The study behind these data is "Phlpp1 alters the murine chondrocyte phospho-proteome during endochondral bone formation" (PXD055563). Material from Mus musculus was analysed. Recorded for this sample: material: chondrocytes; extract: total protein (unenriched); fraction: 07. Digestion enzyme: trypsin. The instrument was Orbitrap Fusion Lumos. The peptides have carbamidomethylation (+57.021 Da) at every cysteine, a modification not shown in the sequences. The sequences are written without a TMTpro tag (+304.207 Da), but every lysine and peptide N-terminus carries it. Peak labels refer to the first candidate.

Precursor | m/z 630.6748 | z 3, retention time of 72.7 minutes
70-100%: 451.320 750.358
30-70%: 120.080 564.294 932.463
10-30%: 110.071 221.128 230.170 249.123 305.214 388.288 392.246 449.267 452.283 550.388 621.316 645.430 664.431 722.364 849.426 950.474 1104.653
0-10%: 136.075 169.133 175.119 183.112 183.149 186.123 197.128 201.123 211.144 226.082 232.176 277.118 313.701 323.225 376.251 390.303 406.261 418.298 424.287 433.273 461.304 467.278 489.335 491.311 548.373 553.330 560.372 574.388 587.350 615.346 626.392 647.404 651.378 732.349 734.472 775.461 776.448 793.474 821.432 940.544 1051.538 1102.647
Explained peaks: y1 451.32; y2 550.39; y3 664.43; y4 793.47; y5 940.54; b1 392.25; b2 449.27; b3 564.29; b4 621.32; b5 750.36; b6 849.43; b7 950.47; y3-NH3 647.40; y4-H2O 775.46; y4-NH3 776.45; b5-H2O 732.35; b7-H2O 932.46; a5 722.36; a6 821.43; internal VT-H2O 183.11; internal VT 201.12; internal TF-CO 221.13; internal TF 249.12; internal FE 277.12; imm(F) 120.08; cleaved tag 305.21
Proposed peptide: SGN(+0.98)GEVTFENVK
ID confidence: 99%
Elemental formula: C70[13C]14H134N16[15N]4O28 | Precursor error: -0.1 ppm | Intensity explained: 69% | Protein match: Electrogenic aspartate/glutamate antiporter SLC25A12, mitochondrial (Slc25a12, Q8BH59)